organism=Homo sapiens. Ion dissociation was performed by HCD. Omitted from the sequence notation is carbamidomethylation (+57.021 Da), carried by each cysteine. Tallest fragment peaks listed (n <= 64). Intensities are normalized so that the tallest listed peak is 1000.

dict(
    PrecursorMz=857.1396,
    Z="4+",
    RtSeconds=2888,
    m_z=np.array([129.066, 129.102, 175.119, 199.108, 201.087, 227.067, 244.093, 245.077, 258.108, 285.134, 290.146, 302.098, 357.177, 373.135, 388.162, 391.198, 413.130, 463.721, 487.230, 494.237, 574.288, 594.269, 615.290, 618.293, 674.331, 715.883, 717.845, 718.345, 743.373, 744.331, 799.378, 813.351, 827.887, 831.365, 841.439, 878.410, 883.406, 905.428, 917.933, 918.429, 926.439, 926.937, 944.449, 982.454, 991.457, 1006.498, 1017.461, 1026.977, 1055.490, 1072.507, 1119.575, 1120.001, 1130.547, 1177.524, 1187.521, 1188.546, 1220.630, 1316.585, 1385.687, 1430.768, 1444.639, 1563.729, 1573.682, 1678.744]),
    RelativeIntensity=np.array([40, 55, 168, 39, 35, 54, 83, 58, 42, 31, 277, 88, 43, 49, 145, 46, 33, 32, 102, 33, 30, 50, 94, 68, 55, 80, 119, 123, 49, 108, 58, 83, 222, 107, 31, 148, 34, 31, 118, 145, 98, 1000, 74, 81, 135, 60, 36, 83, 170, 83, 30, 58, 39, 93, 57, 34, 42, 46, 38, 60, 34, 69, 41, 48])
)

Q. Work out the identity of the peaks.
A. 129.066 int GA, 175.119 y1, 199.108 int PT, 201.087 int AE, 227.067 int DE-H2O, 244.093 int QD, 245.077 int DE, 258.108 int QE, 290.146 y2, 302.098 int DEG, 357.177 int VQE, 373.135 int QDE, 388.162 b3, 463.721 b8-H2O++, 487.230 b4, 494.237 int HVQE, 574.288 y10++, 594.269 b10++, 615.290 b5, 618.293 y17+++, 674.331 y12++, 717.845 y13++, 718.345 y13++ isotope, 744.331 b6, 799.378 y14++, 813.351 b7-H2O, 827.887 y15++, 831.365 b7, 878.410 y16++, 917.933 y17-H2O++, 918.429 y17-NH3++, 926.439 b8-H2O, 926.937 y17++, 944.449 b8, 982.454 y18-H2O++, 991.457 y18++, 1017.461 y9-NH3, 1026.977 y19++, 1055.490 y20++, 1072.507 b9, 1120.001 y21++, 1130.547 y10-NH3, 1177.524 y22++, 1316.585 b11, 1444.639 b13, 1573.682 b14

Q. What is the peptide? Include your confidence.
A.
#1 SYHVQESLQDEGAEPTGYSAELSSEGIRDDR: 0.99

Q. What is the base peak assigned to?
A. m/z: 926.937 | Ion: y17++ | Description: the last 17 residues (PTGYSAELSSEGIRDDR), charge 2+

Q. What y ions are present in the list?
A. y1, y2, y10, y12, y13, y14, y15, y16, y17, y18, y19, y20, y21 and y22.

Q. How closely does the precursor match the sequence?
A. Error +0.1 ppm vs. calculated m/z 857.1396.

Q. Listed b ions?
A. b3, b4, b5, b6, b7, b8, b9, b10, b11, b13 and b14.